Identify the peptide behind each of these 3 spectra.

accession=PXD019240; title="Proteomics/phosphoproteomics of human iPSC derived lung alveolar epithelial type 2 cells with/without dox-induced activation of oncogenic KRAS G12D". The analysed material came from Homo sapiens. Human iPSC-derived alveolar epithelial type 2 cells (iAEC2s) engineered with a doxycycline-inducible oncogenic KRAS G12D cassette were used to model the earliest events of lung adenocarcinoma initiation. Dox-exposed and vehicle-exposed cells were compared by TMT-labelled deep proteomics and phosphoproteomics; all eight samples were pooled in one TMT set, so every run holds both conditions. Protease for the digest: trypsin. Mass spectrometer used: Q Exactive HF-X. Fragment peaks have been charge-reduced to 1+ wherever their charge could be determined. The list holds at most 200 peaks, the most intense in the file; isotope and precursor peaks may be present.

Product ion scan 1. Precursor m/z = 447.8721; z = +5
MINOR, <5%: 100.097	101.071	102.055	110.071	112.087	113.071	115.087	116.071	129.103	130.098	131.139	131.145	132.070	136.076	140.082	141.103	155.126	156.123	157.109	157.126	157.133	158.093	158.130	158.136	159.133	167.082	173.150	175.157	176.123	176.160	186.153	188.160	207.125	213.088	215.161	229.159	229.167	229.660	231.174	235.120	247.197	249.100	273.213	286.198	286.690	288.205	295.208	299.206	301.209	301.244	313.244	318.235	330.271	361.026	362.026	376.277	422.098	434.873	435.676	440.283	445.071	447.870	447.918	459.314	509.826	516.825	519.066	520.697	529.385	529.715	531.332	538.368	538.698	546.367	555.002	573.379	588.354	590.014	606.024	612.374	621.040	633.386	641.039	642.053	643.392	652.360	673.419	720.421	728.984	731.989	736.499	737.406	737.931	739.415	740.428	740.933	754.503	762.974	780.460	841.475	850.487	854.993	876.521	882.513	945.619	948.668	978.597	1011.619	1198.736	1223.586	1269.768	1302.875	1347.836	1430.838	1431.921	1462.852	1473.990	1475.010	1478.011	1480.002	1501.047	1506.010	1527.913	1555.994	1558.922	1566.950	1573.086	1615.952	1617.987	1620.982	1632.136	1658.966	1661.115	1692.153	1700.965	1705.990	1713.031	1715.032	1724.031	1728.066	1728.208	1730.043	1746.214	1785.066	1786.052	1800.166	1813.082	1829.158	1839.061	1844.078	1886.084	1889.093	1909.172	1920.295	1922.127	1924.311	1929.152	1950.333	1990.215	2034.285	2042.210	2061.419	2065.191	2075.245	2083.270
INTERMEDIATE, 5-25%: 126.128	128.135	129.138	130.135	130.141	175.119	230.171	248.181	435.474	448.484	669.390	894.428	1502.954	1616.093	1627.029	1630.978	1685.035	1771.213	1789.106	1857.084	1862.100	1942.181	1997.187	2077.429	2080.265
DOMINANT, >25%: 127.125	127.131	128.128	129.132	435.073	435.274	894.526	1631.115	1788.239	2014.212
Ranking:
* (tmt)-ARPDAEK(tmt)K(tmt)EM(ox)K(tmt), 90%
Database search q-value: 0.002
Protein's organism: Homo sapiens
Order not shown by the fragments: P3-D4, E6-K8
Fragment ions:
| m/z | ion |
|---|---|
| 376.277 | y1 |
| 652.360 | y3 |
| 1566.950 | y7 |
| 301.209 | b1 |
| 229.159 | b2^2 |
| 669.390 | b4 |
| 740.428 | b5 |
| 1713.031 | b9 |
| 459.314 | y2-CH4SO |
| 588.354 | y3-CH4SO |
| 945.619 | y4-CH4SO |
| 1302.875 | y5-CH4SO |
| 1431.921 | y6-CH4SO |
| 1502.954 | y7-CH4SO |
| 1617.987 | y8-CH4SO |
| 1715.032 | y9-CH4SO |
| 440.283 | b2-NH3 |
| 273.213 | a1 |
| 1685.035 | a9 |
| 435.073 | p-CH4SO^5 |
| 447.870 | p^5 |
| 102.055 | E immonium |
| 112.087 | R-NH3 immonium |
| 230.171 | whole tag |
| 126.128 | reporter |
| 127.125 | reporter |
| 127.131 | reporter |
| 128.128 | reporter |
| 128.135 | reporter |
| 129.132 | reporter |
| 129.138 | reporter |
| 130.135 | reporter |
| 130.141 | reporter |
| 131.139 | reporter |
| 131.145 | reporter |
| 229.660 | b2^2 iso1 |
| 231.174 | whole tag iso1 |
| 435.274 | p-CH4SO^5 iso1 |
| 435.474 | p-CH4SO^5 iso2 |
| 435.676 | p-CH4SO^5 iso3 |

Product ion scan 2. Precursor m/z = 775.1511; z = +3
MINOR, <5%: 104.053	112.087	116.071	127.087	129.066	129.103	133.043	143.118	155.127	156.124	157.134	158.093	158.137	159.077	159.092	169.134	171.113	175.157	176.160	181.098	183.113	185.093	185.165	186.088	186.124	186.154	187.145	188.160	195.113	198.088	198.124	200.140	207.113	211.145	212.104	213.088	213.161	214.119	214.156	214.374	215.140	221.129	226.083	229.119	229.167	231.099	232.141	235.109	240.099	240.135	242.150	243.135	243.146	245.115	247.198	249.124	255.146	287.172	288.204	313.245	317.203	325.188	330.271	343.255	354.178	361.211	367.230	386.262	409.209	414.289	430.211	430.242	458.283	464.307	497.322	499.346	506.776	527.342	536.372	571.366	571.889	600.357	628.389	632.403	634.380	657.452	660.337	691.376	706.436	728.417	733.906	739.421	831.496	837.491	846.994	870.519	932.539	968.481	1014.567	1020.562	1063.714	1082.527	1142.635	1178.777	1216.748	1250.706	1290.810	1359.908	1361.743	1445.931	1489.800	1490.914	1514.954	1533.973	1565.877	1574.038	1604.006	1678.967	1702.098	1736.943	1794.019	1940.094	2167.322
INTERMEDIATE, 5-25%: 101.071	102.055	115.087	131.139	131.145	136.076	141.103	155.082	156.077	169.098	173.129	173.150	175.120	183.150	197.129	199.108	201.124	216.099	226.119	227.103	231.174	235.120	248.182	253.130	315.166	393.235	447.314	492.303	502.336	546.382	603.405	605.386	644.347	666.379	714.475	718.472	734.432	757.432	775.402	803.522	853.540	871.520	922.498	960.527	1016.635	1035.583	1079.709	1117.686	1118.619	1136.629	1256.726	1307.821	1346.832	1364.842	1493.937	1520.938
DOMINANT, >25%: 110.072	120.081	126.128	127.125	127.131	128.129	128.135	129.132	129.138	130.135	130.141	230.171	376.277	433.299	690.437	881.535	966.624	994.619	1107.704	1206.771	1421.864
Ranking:
* (tmt)-MK(tmt)YILVTGGVISGIGK(tmt), 99%
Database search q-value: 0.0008
Order not shown by the fragments: none
Fragment ions:
| m/z | ion |
|---|---|
| 376.277 | y1 |
| 433.299 | y2 |
| 546.382 | y3 |
| 603.405 | y4 |
| 690.437 | y5 |
| 803.522 | y6 |
| 1016.635 | y9 |
| 1117.686 | y10 |
| 1216.748 | y11 |
| 361.211 | b1 |
| 718.472 | b2 |
| 881.535 | b3 |
| 994.619 | b4 |
| 1107.704 | b5 |
| 1206.771 | b6 |
| 1307.821 | b7 |
| 1364.842 | b8 |
| 1421.864 | b9 |
| 1520.938 | b10 |
| 1346.832 | b8-H2O |
| 853.540 | a3 |
| 966.624 | a4 |
| 1079.709 | a5 |
| 1178.777 | a6 |
| 143.118 | GI-CO internal |
| 159.077 | TG internal |
| 171.113 | GI internal |
| 173.129 | VT-CO internal |
| 183.113 | VT-H2O internal |
| 185.165 | LV-CO internal |
| 198.088 | TGG-H2O internal |
| 201.124 | VT internal |
| 213.161 | LV internal |
| 214.119 | GGV internal |
| 216.099 | TGG internal |
| 315.166 | VTGG internal |
| 104.053 | M immonium |
| 136.076 | Y immonium |
| 230.171 | whole tag |
| 126.128 | reporter |
| 127.125 | reporter |
| 127.131 | reporter |
| 128.129 | reporter |
| 128.135 | reporter |
| 129.132 | reporter |
| 129.138 | reporter |
| 130.135 | reporter |
| 130.141 | reporter |
| 131.139 | reporter |
| 131.145 | reporter |
| 231.174 | whole tag iso1 |

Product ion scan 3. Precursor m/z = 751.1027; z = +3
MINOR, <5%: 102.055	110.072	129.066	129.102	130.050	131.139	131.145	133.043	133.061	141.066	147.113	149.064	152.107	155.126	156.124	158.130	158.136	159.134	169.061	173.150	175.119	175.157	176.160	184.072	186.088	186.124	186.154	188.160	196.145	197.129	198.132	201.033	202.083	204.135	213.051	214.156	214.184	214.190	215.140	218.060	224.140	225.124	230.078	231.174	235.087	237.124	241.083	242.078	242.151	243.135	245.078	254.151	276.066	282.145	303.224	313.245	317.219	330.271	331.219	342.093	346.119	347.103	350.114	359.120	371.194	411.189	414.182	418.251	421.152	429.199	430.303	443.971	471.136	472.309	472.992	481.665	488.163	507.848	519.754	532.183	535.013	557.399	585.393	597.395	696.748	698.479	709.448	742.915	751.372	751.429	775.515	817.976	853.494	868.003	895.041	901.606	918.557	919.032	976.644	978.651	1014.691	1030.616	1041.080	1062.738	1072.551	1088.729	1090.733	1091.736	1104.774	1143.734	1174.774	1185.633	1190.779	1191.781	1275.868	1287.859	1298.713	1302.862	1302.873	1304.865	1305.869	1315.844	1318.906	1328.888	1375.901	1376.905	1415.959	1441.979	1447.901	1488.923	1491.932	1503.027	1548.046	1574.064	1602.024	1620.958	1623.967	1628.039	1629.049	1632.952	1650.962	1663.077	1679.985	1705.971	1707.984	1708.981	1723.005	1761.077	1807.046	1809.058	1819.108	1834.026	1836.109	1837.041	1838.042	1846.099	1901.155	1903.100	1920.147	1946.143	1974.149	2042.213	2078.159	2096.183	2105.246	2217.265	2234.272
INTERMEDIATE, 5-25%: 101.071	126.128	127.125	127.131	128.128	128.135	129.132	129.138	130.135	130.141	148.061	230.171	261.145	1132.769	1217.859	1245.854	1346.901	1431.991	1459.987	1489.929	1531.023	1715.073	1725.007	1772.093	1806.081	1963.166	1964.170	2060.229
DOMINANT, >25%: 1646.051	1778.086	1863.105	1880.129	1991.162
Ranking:
* (tmt)-TSK(tmt)K(tmt)ITIADC(cam)GQLE, 99%
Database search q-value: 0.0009
Protein's organism: Homo sapiens
Order not shown by the fragments: none
Fragment ions:
| m/z | ion |
|---|---|
| 148.061 | y1 |
| 261.145 | y2 |
| 331.219 | b1 |
| 418.251 | b2 |
| 775.515 | b3 |
| 1132.769 | b4 |
| 1245.854 | b5 |
| 1346.901 | b6 |
| 1459.987 | b7 |
| 1531.023 | b8 |
| 1646.051 | b9 |
| 1806.081 | b10 |
| 1863.105 | b11 |
| 1991.162 | b12 |
| 130.050 | y1-H2O |
| 243.135 | y2-H2O |
| 371.194 | y3-H2O |
| 429.199 | y4-NH3 |
| 1328.888 | b6-H2O |
| 1441.979 | b7-H2O |
| 1628.039 | b9-H2O |
| 1974.149 | b12-NH3 |
| 303.224 | a1 |
| 1104.774 | a4 |
| 1217.859 | a5 |
| 1318.906 | a6 |
| 1431.991 | a7 |
| 1503.027 | a8 |
| 1778.086 | a10 |
| 1963.166 | a12 |
| 186.088 | GQ internal |
| 197.129 | IT-H2O internal |
| 214.156 | QL-CO internal |
| 215.140 | IT internal |
| 218.060 | C(cam)G internal |
| 242.151 | QL internal |
| 276.066 | DC(cam) internal |
| 346.119 | C(cam)GQ internal |
| 347.103 | ADC(cam) internal |
| 101.071 | Q immonium |
| 102.055 | E immonium |
| 133.043 | C(cam) immonium |
| 230.171 | whole tag |
| 126.128 | reporter |
| 127.125 | reporter |
| 127.131 | reporter |
| 128.128 | reporter |
| 128.135 | reporter |
| 129.132 | reporter |
| 129.138 | reporter |
| 130.135 | reporter |
| 130.141 | reporter |
| 131.139 | reporter |
| 131.145 | reporter |
| 149.064 | y1 iso1 |
| 198.132 | IT-H2O internal iso1 |
| 231.174 | whole tag iso1 |
| 1629.049 | b9-H2O iso1 |
| 1964.170 | a12 iso1 |